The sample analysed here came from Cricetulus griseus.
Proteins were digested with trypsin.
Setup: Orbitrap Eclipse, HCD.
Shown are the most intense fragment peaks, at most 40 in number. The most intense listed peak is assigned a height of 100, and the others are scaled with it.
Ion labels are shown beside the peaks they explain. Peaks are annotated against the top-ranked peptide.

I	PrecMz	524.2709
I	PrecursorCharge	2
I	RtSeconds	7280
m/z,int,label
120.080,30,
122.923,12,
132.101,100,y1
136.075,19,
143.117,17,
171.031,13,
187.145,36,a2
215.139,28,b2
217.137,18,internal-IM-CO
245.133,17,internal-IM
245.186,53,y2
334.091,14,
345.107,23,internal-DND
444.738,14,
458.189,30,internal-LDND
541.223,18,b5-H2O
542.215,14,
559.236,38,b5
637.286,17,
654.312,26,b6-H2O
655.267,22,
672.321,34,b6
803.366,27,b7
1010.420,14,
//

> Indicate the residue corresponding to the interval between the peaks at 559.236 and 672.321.
Subtraction gives 113.085, which matches the residue mass of leucine or isoleucine (L/I) (113.084).

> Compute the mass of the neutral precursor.
1046.527 Da, which is the difference m/z − 1.00728 multiplied by 2.

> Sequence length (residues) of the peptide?
Number of residues: 9.

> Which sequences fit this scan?
TLDNDIMLI (99%)